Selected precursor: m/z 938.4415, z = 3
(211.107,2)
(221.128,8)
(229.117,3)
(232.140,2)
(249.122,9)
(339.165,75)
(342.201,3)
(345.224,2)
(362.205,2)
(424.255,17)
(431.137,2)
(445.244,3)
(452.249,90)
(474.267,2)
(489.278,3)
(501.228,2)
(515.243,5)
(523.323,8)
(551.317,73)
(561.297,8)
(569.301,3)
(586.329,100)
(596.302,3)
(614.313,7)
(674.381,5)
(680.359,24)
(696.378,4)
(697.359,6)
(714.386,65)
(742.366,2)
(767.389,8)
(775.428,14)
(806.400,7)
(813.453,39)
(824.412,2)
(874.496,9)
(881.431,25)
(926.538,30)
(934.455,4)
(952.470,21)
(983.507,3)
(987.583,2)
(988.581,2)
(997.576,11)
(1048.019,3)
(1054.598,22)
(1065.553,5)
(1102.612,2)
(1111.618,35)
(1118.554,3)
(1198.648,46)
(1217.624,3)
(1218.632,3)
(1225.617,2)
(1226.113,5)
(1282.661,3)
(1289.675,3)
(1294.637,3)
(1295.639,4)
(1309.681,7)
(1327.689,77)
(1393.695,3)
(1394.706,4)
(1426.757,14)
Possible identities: {"(+42.01)-MDDSEVESTASILASVKEQEAQFEK": "60%"}
Precursor neutral mass: 2812.303 Da
Peak annotations: y12^2 697.359, y18^2 983.507, y19^2 1048.019, y9-H2O 1118.554, y10-H2O 1217.624, y10-H2O iso1 1218.632, y12 1393.695, y12 iso1 1394.706
Likely co-fragmented peptide: TFITIGDRNFEVEADDLVTISELGR [z=3] - y2 232.140, b2 249.122, y3 345.224, b3 362.205, y4 474.267, y5 561.297, y6 674.381, y7 775.428, y8 874.496, y9 987.583, y10 1102.612, b11 1294.637

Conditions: The sample was prepared from Homo sapiens. Experimental condition: strain: HEK293; material: cell lysate; extract: GFP-Trap affinity pull-down. The peptides come from proteins digested with trypsin. Instrument = Q Exactive HF-X; fragmentation = HCD.